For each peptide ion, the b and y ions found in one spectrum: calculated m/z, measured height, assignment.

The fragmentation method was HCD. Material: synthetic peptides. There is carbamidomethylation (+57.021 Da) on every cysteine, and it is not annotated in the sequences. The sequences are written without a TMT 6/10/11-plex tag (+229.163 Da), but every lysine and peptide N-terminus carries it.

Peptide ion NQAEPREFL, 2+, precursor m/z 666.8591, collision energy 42
132.102  70 y1
279.170  90 y2
344.213  360 b1
463.256  150 b6 2+
472.272  539 b2
527.778  50 b7 2+
543.309  539 b3
564.314  30 y4
601.312  20 b8 2+
661.367  999 y5
672.351  939 b4
769.404  30 b5
790.409  20 y6
861.446  60 y7
989.505  50 y8

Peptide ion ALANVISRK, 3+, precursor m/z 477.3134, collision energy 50
266.692  10 y2 2+
301.207  719 b1
310.208  10 y3 2+
376.276  390 y1
414.291  799 b2
485.328  809 b3
599.371  999 b4
619.409  20 y3
698.440  130 b5
732.493  20 y4
811.524  20 b6
831.561  10 y5
945.604  20 y6
1016.641  30 y7

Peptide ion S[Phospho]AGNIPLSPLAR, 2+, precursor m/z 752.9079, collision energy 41
175.119  999 y1
246.156  130 y2
377.235  350 y7 2+
397.169  110 b1
456.293  320 y4
525.227  40 b3
543.325  150 y5
639.270  200 b4
656.409  50 y6
752.354  140 b5
753.462  549 y7
866.546  90 y8
980.589  40 y9
1037.610  80 y10
1108.647  100 y11

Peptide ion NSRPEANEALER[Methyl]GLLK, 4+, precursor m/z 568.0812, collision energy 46
294.177  300 b3 2+
344.213  559 b1
376.276  999 y1
407.224  270 b5 2+
415.295  140 y5 2+
431.245  450 b2
442.743  80 b6 2+
479.816  30 y6 2+
489.360  739 y2
499.764  350 b7 2+
536.358  80 y7 2+
537.620  30 b12 3+
556.627  30 b13 3+
564.286  939 b8 2+
571.877  160 y8 2+
587.346  70 b3
599.804  579 b9 2+
602.444  160 y3
636.398  70 y9 2+
656.346  170 b10 2+
659.465  579 y4
693.419  70 y10 2+
720.868  150 b11 2+
728.938  70 y11 2+
841.986  80 y13 2+
1127.564  90 b8